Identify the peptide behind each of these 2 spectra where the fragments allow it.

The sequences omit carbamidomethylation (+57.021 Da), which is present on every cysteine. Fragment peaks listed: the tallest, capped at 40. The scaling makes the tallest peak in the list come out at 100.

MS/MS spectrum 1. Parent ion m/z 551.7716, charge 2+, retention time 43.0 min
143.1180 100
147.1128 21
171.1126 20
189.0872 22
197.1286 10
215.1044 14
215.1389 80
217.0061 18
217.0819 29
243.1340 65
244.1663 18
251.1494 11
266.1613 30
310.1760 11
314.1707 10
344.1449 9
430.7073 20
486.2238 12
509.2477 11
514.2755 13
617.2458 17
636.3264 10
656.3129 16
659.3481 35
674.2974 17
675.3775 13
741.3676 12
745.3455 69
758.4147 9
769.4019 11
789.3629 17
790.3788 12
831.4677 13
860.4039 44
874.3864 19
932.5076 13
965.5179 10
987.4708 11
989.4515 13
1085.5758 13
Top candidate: LEACTFHKP
P(correct): 99%
Precursor mass error: +0.8 ppm | Protein match: Serotransferrin (TF, Q29443) | Protein's organism: Bos taurus | Termini: one end was not made by the enzyme
Marked peaks:
215.1389 → a2
243.1340 → b2
244.1663 → y2
314.1707 → b3
430.7073 → y7(2+)
486.2238 → y8-H2O(2+)
514.2755 → int(TFHK)
789.3629 → y6
860.4039 → y7
987.4708 → b8
989.4515 → y8

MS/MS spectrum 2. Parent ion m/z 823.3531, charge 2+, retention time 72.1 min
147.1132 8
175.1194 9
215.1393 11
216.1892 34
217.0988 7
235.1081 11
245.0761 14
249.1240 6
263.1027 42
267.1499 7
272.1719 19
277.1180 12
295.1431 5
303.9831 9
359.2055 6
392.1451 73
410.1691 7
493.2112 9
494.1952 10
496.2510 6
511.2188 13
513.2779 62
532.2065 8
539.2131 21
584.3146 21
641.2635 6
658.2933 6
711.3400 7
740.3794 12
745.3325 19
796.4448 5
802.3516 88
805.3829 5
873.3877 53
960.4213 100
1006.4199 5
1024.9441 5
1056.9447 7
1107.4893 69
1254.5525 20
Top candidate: no confident match

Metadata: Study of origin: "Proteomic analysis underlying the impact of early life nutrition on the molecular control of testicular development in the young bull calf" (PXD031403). The material is from Bos taurus. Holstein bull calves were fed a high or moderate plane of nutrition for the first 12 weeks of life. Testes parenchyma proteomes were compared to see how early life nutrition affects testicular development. The proteins were cleaved with trypsin. The measurements used Q Exactive as the mass spectrometer and HCD for fragmentation.